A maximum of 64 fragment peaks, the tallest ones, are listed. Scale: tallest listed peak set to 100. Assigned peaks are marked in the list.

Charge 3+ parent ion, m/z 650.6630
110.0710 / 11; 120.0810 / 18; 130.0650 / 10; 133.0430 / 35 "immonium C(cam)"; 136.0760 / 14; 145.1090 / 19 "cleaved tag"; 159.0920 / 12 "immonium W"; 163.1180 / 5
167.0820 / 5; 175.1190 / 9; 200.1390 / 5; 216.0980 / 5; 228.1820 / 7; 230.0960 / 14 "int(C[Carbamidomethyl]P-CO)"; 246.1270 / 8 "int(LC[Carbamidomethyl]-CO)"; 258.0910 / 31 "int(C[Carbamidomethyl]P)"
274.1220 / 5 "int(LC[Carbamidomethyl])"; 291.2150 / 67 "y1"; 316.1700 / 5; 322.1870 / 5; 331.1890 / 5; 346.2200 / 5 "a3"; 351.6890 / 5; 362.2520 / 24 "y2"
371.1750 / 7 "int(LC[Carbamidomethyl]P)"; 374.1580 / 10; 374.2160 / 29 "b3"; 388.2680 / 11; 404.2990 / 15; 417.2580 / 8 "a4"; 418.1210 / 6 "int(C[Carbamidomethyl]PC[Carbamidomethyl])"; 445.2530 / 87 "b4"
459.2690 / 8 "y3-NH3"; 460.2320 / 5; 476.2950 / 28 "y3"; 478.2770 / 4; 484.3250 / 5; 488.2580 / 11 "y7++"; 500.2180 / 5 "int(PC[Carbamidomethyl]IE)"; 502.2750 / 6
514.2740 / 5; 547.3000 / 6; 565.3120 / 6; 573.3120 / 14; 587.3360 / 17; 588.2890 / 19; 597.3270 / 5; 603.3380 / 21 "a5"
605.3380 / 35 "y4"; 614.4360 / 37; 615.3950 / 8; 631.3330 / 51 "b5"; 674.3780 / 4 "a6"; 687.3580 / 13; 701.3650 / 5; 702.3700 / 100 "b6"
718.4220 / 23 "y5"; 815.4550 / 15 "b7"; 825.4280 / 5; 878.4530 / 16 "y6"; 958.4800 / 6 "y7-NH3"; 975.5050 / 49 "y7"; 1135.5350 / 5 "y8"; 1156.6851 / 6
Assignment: [iTRAQ4plex]-ASAAWALC[Carbamidomethyl]PC[Carbamidomethyl]IENAK[iTRAQ4plex]
Conf.: very strong, 99%
Lower-ranked matches: -
Modifications: an iTRAQ 4-plex tag on the N-terminus, carbamidomethylation on C8, carbamidomethylation on C10 and an iTRAQ 4-plex tag on K15 | Calculated mass: 1948.9743 Da | Precursor error: -3.6 ppm | Explained intensity: 70% | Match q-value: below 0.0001 | Species: Mus musculus | Neutral mass: 1948.967 Da | Order not shown by the fragments: A1-A3

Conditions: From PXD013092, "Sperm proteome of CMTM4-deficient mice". Sample source (organism): Mus musculus. Sample details: material: sperm; itraq mix: Cmtm4 knockout and wild type. Enzyme: trypsin. Acquired on Q Exactive.